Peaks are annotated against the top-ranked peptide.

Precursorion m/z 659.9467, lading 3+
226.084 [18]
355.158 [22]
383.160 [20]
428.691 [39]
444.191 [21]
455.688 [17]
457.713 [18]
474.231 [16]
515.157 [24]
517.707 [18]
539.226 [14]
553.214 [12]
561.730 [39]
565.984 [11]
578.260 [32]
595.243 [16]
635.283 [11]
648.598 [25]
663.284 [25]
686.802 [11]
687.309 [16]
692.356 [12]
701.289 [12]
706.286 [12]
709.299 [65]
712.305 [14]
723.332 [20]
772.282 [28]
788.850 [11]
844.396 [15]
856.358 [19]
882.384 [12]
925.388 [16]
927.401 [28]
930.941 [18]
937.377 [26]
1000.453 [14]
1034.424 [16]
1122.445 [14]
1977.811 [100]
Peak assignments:
ion	m/z
y(5)	578.260
y(6) +M	709.299
y(6)++	355.158
y(7) +F	856.358
y(7)++	428.691
y(8) +A	927.401
y(12)++	723.332
b(8)	937.377
b(10) +NA	1122.445
b(10)++	561.730
y(8)-NH3++	455.688
b(3)-H2O	226.084
b(5)-H2O	515.157
b(7)-H2O	772.282
b(9)-NH3++	517.707
b(10)-NH3++	553.214
precursor	1977.811
Possible sequences:
#1 EGGC[+57.0215]EKEFNAFMDC[+57.0215]GVK (prob. 0.90)
Mods: carbamidomethylation on C4 and carbamidomethylation on C14 | Calculated mass: 1976.8067 Da | Precursor mass error: +5.9 ppm | Matched intensity: 59% | From protein: GCK domain-containing protein (CHLRE_03g144827v5, A0A2K3DV93) | Protein positions: 52-68 | Neutral mass: 1976.818 Da

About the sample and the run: Peptides were generated by digestion with trypsin. Mass spectrometer used: Q Exactive.